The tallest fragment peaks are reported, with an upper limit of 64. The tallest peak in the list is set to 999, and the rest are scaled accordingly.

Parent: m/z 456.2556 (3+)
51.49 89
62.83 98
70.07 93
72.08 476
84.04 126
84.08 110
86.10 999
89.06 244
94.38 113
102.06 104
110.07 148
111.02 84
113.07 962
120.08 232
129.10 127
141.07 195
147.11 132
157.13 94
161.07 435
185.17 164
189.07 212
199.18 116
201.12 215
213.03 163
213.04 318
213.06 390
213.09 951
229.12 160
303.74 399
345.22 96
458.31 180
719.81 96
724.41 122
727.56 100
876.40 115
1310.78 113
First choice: GMEVILEHLLGR
Estimated confidence: 90%
Elemental formula: C60H103N17O17S | Error: +0.8 ppm | Matched intensity: 33% | Bonds covered: 4 of 11 | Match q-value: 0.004
Ions assigned:
m/z 345.22: y3
m/z 458.31: y4
m/z 724.41: y6
m/z 189.07: b2
m/z 161.07: a2
m/z 72.08: immonium V
m/z 84.04: immonium E-18
m/z 86.10: immonium L/I
m/z 102.06: immonium E
m/z 110.07: immonium H

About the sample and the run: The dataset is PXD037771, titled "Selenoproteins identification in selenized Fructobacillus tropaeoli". Material from Fructobacillus tropaeoli was analysed. The peptides result from digestion with trypsin. Tandem mass spectra were obtained on Q Exactive HF by means of HCD fragmentation.